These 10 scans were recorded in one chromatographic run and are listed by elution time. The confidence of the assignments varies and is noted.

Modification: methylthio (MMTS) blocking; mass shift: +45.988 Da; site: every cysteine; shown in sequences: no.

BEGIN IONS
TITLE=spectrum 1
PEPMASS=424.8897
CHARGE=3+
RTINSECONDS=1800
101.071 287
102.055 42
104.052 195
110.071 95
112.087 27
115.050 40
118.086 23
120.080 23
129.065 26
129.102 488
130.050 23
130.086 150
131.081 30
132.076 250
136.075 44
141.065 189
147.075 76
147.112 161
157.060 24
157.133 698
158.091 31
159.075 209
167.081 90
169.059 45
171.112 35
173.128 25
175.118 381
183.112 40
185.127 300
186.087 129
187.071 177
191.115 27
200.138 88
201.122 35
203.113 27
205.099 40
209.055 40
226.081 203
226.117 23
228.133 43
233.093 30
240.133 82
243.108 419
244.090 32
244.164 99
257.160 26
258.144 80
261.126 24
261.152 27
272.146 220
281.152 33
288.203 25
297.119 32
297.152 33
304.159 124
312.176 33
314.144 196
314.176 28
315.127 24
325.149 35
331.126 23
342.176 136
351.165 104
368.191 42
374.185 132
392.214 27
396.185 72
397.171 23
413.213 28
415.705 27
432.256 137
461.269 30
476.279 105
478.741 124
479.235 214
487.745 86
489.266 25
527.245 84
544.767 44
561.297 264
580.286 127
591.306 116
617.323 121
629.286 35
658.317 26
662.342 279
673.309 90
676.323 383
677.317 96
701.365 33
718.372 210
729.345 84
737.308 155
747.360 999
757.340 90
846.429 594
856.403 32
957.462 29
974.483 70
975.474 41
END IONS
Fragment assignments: 175.118 (y1), 304.159 (y2), 432.256 (y3), 561.297 (y4), 281.152 (y4++), 676.323 (y5), 747.360 (y6), 374.185 (y6++), 846.429 (y7), 974.483 (y8), 487.745 (y8++), 544.767 (y9++), 580.286 (y10++), 185.127 (b2), 158.091 (y1-NH3), 272.146 (y4-H2O++), 658.317 (y5-H2O), 729.345 (y6-H2O), 957.462 (y8-NH3), 478.741 (y8-H2O++), 479.235 (y8-NH3++), 157.133 (a2), 159.075 (int(AD-CO)), 171.112 (int(VA)), 186.087 (int(AN)), 187.071 (int(AD)), 200.138 (int(QV-CO)), 228.133 (int(QV)), 240.133 (int(EK-H2O)), 243.108 (int(NQ)), 258.144 (int(EK)), 314.144 (int(ANQ)), 342.176 (int(NQV)), 413.213 (int(ANQV)), 101.071 (immonium Q), 102.055 (immonium E), 112.087 (immonium R-NH3)
ID: LANQVADEKER
Certainty: 99%
Other contenders: -
Molecular formula: C52H89N17O20 | Calculated mass: 1271.6470 Da | Matched intensity: 60% | Protein: Elongation factor 1-gamma 2 (TEF4, P36008) | Taxon: Saccharomyces cerevisiae | Observed mass: 1271.647 Da

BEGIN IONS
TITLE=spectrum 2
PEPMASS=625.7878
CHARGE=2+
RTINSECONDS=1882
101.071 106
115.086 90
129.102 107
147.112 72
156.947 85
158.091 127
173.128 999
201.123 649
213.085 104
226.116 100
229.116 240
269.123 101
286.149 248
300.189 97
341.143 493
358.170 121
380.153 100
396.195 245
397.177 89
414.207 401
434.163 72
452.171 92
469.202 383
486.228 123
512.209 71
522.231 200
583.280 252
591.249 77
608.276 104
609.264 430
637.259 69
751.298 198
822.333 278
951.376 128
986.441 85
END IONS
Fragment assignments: 147.112 (y1), 522.231 (y4), 637.259 (y5), 751.298 (y6), 822.333 (y7), 951.376 (y8), 201.123 (b2), 300.189 (b3), 129.102 (y1-H2O), 986.441 (y9-CH4SO), 173.128 (a2)
ID: SIVEANN(deam)NM(ox)NK
Certainty: 80%
Other contenders: SIVEAN(deam)NNM(ox)NK - 5%; SIVEANNNM(ox)N(deam)K - 5%
These differ only in where the modification sits.
Protein: DNA-directed RNA polymerase I subunit RPA190 (RPA190, P10964) | Taxon: Saccharomyces cerevisiae | Observed mass: 1249.561 Da

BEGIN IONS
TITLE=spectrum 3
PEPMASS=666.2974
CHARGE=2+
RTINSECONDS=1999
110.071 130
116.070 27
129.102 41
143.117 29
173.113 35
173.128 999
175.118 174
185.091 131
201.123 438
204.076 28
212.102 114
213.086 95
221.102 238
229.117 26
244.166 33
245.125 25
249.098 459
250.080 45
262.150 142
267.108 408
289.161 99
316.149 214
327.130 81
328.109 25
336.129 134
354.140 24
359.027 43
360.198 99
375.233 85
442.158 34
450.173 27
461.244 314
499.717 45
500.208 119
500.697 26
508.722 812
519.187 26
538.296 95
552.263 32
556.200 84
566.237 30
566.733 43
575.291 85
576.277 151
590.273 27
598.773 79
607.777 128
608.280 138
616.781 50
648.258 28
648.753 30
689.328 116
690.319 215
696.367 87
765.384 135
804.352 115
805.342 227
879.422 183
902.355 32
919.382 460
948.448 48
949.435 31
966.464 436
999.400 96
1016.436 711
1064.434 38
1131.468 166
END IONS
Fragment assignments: 175.118 (y1), 289.161 (y2), 360.198 (y3), 461.244 (y4), 576.277 (y5), 690.319 (y6), 805.342 (y7), 919.382 (y8), 1016.436 (y9), 508.722 (y9++), 1131.468 (y10), 566.237 (y10++), 201.123 (b2), 316.149 (b3), 902.355 (y8-NH3), 999.400 (y9-NH3), 499.717 (y9-H2O++), 500.208 (y9-NH3++), 173.128 (a2), 185.091 (int(DP-CO)), 212.102 (int(PN)), 213.086 (int(DP)), 229.117 (int(LD)), 327.130 (int(DPN)), 442.158 (int(DPND)), 556.200 (int(PNDNN(deam)))
ID: SLDPNDNN(deam)TANR
Certainty: 60%
Other contenders: SLDPNDN(deam)NTANR - 40%
These differ only in where the modification sits.
Protein: Ubiquitin-conjugating enzyme E2 1 (UBC1, P21734) | Taxon: Saccharomyces cerevisiae | Observed mass: 1330.580 Da

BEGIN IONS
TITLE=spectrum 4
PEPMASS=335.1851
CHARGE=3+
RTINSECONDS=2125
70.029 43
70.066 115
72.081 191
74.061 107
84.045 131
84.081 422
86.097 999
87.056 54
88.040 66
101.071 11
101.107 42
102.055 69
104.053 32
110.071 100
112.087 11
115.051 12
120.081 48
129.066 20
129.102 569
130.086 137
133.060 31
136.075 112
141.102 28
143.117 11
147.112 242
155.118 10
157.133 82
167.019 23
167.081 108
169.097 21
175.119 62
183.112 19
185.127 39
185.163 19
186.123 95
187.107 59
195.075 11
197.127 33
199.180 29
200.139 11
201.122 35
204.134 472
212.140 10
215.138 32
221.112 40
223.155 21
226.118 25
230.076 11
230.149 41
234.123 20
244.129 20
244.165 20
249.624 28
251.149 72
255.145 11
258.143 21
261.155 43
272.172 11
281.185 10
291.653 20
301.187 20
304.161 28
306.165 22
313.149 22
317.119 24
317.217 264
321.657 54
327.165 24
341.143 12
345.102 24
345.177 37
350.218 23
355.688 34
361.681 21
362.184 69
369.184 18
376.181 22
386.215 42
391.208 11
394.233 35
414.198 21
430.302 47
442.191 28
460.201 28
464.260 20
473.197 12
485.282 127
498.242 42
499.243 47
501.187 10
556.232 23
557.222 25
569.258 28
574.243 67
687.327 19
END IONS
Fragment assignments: 147.112 (y1), 74.061 (y1++), 204.134 (y2), 317.217 (y3), 430.302 (y4), 230.149 (b2), 345.177 (b3), 460.201 (b4), 574.243 (b5), 687.327 (b6), 129.102 (y1-H2O), 130.086 (y1-NH3), 186.123 (y2-H2O), 187.107 (y2-NH3), 212.140 (b2-H2O), 327.165 (b3-H2O), 442.191 (b4-H2O), 556.232 (b5-H2O), 557.222 (b5-NH3), 230.076 (int(N(deam)N)), 244.129 (int(KD)), 345.102 (int(DN(deam)N)), 473.197 (int(KDN(deam)N)), 84.081 (immonium K-NH3), 86.097 (immonium L/I), 87.056 (immonium N), 88.040 (immonium D), 101.107 (immonium K)
ID: TKDN(deam)NLLGK
Certainty: 90%
Other contenders: TKDNN(deam)LLGK - 10%
These differ only in where the modification sits.
Molecular formula: C42H74N12O16 | Calculated mass: 1002.5346 Da | Matched intensity: 60% | Observed mass: 1002.533 Da

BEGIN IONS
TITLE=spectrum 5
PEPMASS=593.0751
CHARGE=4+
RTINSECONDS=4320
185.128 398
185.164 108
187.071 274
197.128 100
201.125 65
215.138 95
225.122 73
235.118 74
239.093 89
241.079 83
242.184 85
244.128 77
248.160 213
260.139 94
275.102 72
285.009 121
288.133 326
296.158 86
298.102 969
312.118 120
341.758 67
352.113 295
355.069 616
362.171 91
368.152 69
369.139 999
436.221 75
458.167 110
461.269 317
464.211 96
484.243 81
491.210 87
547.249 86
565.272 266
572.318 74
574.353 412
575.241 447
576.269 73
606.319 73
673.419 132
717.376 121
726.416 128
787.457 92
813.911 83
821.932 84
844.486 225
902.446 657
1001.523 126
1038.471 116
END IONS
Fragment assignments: 248.160 (y2), 461.269 (y4), 574.353 (y5), 673.419 (y6), 787.457 (y7), 844.486 (y8), 821.932 (y15++), 242.184 (b2), 726.416 (b7)
ID: LKSNPSVPHLHDAQGNVINVTK at M+1
Certainty: 90%
Other contenders: -
Molecular formula: C103H170N32O32 | Calculated mass: 2367.2659 Da | Matched intensity: 18% | Observed mass: 2368.271 Da (M+1 peak)

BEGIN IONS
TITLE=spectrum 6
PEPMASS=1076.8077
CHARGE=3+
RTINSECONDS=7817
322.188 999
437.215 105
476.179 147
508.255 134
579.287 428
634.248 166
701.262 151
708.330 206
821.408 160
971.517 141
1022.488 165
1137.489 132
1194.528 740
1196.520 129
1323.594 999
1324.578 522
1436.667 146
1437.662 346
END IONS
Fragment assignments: 322.188 (y2), 437.215 (y3), 508.255 (y4), 579.287 (y5), 708.330 (y6), 821.408 (y7), 1022.488 (y9), 1194.528 (y11), 1323.594 (y12), 1436.667 (y13), 476.179 (b4), 634.248 (b6), 701.262 (int(PEDTEE)), 1437.662 (y13 13C)
ID: AM(ox)QEASPEDTEETLNQIEGDNSLEAADFR at M+2
Certainty: 90%
Other contenders: -
Molecular formula: C131H204N36O57S | Calculated mass: 3225.3892 Da | Matched intensity: 84% | Protein: 1,3-beta-glucan synthase component GSC2 (GSC2, P40989) | Taxon: Saccharomyces cerevisiae | Observed mass: 3227.401 Da (M+2 peak)

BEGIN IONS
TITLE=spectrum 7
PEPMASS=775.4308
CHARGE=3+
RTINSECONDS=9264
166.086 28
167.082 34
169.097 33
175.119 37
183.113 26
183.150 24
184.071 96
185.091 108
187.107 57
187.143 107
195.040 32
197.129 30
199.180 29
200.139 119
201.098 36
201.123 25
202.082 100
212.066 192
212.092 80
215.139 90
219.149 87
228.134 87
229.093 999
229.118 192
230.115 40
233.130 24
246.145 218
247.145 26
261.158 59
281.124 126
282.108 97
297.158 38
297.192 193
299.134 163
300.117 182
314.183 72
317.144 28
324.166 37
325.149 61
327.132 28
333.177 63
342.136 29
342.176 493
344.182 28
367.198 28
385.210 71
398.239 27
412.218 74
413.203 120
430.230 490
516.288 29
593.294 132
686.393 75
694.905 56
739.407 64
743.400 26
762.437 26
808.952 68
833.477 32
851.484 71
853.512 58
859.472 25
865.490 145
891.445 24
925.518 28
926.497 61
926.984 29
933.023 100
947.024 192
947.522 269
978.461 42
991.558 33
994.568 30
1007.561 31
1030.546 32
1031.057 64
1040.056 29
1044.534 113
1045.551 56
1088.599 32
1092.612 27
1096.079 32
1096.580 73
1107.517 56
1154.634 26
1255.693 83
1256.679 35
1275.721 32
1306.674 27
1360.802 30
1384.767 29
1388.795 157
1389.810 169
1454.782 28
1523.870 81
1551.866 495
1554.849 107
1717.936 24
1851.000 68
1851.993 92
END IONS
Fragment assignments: 246.145 (y2), 333.177 (y3), 430.230 (y4), 593.294 (y5), 229.093 (b2), 342.176 (b3), 739.407 (b7), 808.952 (b15++), 865.490 (b16++), 947.024 (b17++), 1096.079 (b20++), 228.134 (y2-H2O), 229.118 (y2-NH3), 412.218 (y4-H2O), 413.203 (y4-NH3), 212.066 (b2-NH3), 324.166 (b3-H2O), 325.149 (b3-NH3), 1030.546 (b19-NH3++), 201.098 (a2), 314.183 (a3), 167.082 (int(PS-H2O)), 169.097 (int(PA)), 184.071 (int(SN-H2O)), 185.091 (int(PS)), 187.107 (int(SV)), 200.139 (int(AK)), 202.082 (int(SN)), 261.158 (int(IF)), 281.124 (int(PSN-H2O)), 297.192 (int(PAK)), 299.134 (int(PSN)), 398.239 (int(PAKT)), 947.522 (b17++ 13C), 1031.057 (b19-NH3++ 13C), 1096.580 (b20++ 13C)
ID: NNLPAKTFGASVRIFLYPSNI at M+2
Certainty: 90%
Other contenders: -
Molecular formula: C108H168N28O29 | Calculated mass: 2321.2532 Da | Matched intensity: 58% | Observed mass: 2323.271 Da (M+2 peak)

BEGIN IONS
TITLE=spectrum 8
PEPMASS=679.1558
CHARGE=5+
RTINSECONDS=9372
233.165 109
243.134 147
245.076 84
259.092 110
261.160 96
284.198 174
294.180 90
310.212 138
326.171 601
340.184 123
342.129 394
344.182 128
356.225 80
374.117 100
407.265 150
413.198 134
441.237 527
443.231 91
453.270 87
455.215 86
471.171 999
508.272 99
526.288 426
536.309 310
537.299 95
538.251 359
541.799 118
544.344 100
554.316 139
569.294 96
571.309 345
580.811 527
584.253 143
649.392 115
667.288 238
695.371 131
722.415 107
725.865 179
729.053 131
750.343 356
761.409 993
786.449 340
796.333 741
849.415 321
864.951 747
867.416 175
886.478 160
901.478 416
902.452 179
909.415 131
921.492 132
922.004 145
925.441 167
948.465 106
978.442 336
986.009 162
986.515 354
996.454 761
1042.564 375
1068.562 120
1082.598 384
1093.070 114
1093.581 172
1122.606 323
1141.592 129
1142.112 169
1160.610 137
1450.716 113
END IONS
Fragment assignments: 407.265 (y3), 536.309 (y4), 649.392 (y5), 786.449 (y6), 901.478 (y7), 1160.610 (y9), 580.811 (y9++), 864.951 (y14++), 921.492 (y15++), 986.009 (y16++), 1042.564 (y17++), 695.371 (y17+++), 1093.070 (y18++), 729.053 (y18+++), 1141.592 (y19++), 761.409 (y19+++), 413.198 (b4), 526.288 (b5), 867.416 (b8), 996.454 (b9), 508.272 (b5-H2O), 849.415 (b8-H2O), 978.442 (b9-H2O), 233.165 (int(FL-CO)), 243.134 (int(EI)), 245.076 (int(DE)), 259.092 (int(EE)), 261.160 (int(FL)), 326.171 (int(PDL)), 340.184 (int(EIP)), 342.129 (int(PDE)), 344.182 (int(TLE)), 374.117 (int(DEE)), 441.237 (int(EIPT)), 453.270 (int(LELP)), 455.215 (int(LPDE)), 471.171 (int(PDEE)), 538.251 (int(PDLPD)), 554.316 (int(PTLEL)), 569.294 (int(PKDLD)), 584.253 (int(PDEEI)), 667.288 (int(PDLPDE)), 986.515 (y16++ 13C), 1093.581 (y18++ 13C)
ID: LSPDLPDEEIPTLELPKDLDMKDHLEFLK at M+1
Certainty: 99%
Other contenders: -
Molecular formula: C153H244N34O50S | Calculated mass: 3389.7316 Da | Matched intensity: 73% | Protein: 5'-3' exoribonuclease 1 (XRN1, P22147) | Taxon: Saccharomyces cerevisiae | Observed mass: 3390.743 Da (M+1 peak)

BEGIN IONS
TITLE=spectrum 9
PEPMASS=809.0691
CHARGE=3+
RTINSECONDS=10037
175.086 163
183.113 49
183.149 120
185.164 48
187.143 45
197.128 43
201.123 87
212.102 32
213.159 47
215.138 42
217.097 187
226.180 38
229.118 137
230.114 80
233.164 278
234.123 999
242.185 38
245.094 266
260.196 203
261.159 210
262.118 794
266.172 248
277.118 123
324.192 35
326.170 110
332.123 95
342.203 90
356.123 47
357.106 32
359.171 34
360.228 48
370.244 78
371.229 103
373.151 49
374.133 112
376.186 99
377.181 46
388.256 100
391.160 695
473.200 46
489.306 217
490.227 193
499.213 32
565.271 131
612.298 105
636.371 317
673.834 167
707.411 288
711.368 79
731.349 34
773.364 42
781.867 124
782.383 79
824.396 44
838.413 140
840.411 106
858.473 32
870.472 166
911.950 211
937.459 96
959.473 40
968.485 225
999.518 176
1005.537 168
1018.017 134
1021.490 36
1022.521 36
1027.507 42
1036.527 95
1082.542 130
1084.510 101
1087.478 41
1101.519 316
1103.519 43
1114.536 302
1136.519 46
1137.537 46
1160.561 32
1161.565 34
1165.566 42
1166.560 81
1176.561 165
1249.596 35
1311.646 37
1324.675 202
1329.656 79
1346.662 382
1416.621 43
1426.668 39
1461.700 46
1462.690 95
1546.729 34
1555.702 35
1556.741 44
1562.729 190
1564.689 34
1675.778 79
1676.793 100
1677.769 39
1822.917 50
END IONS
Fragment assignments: 260.196 (y2), 388.256 (y3), 489.306 (y4), 636.371 (y5), 707.411 (y6), 870.472 (y7), 999.518 (y8), 1114.536 (y9), 1324.675 (y11), 1461.700 (y12), 731.349 (y12++), 1562.729 (y13), 781.867 (y13++), 838.413 (y14++), 911.950 (y15++), 968.485 (y16++), 1018.017 (y17++), 1082.542 (y18++), 262.118 (b2), 391.160 (b3), 490.227 (b4), 1101.519 (b9), 1311.646 (b11), 1426.668 (b12), 1555.702 (b13), 242.185 (y2-H2O), 370.244 (y3-H2O), 371.229 (y3-NH3), 773.364 (y13-NH3++), 959.473 (y16-H2O++), 245.094 (b2-NH3), 373.151 (b3-H2O), 374.133 (b3-NH3), 473.200 (b4-NH3), 1084.510 (b9-NH3), 234.123 (a2), 185.164 (int(VL-CO)), 187.143 (int(LT-CO)), 197.128 (int(LT-H2O)), 201.123 (int(EV-CO)), 212.102 (int(TQ-H2O)), 213.159 (int(VL)), 215.138 (int(LT)), 229.118 (int(EV)), 230.114 (int(TQ)), 233.164 (int(LF-CO)), 261.159 (int(LF)), 277.118 (int(FE)), 324.192 (int(EVL-H2O)), 326.170 (int(PID)), 342.203 (int(EVL)), 359.171 (int(FTQ-H2O)), 360.228 (int(VLF)), 376.186 (int(FEV)), 377.181 (int(FTQ)), 499.213 (int(FLTD(na)))
ID: NFEVLFLTDPIDEYAFTQLK + a sodium ion in place of a proton (+21.982 Da) (site open)
Certainty: 90%
Other contenders: -
Observed mass: 2424.185 Da

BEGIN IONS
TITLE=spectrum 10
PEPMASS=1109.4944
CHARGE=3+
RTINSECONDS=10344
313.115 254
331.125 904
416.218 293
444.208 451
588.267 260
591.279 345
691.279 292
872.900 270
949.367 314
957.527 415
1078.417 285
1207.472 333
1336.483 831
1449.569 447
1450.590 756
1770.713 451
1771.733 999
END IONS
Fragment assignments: 691.279 (y5), 949.367 (y7), 1078.417 (y8), 1207.472 (y9), 1336.483 (y10), 1449.569 (y11), 1770.713 (y14), 331.125 (b3), 444.208 (b4), 591.279 (b5), 313.115 (b3-H2O)
ID: DTNIFIDDPFLYVGTYLEEEEEEEEER at M+3
Certainty: 90%
Other contenders: -
Molecular formula: C147H211N31O57 | Calculated mass: 3322.4565 Da | Matched intensity: 62% | Protein: Vacuolar membrane protein YNL058C (YNL058C, P53947) | Taxon: Saccharomyces cerevisiae | Observed mass: 3325.461 Da (M+3 peak)

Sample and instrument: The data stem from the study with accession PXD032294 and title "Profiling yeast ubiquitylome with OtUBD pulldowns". The sample originates from Saccharomyces cerevisiae. Sample details: material: whole cell lysate, affinity pulldown eluate; medium: YPD; time: mid-exponential phase. The peptides come from proteins digested with trypsin. Tandem mass spectra were obtained on Q Exactive.